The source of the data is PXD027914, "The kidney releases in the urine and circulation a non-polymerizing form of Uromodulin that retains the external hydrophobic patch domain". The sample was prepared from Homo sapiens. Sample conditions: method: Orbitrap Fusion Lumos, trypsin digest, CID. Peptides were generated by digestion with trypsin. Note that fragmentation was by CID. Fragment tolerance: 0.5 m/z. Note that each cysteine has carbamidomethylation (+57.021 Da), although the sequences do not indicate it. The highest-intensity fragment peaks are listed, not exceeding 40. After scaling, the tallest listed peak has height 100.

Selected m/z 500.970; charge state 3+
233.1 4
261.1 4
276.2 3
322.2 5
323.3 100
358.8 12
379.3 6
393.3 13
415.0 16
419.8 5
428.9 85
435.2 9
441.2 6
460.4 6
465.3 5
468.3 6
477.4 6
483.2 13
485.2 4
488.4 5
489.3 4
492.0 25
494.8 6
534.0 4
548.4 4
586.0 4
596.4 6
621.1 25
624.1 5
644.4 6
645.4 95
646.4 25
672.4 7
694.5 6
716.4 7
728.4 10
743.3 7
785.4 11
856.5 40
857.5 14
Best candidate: LFKPGEIAPLLFR (confident)
Calculated monoisotopic mass: 1499.8864 Da; Precursor neutral mass: 1499.888 Da; Specificity: one end was not made by the enzyme
Identified fragments: 322.2 y2; 435.2 y3; 548.4 y4; 645.4 y5; 323.3 y5 2+; 716.4 y6; 358.8 y6 2+; 621.1 y11 2+; 694.5 y12 2+; 261.1 b2; 672.4 b6; 785.4 b7; 393.3 b7 2+; 856.5 b8; 428.9 b8 2+; 477.4 b9 2+; 534.0 b10 2+; 233.1 a2; 646.4 y5 M+1; 857.5 b8 M+1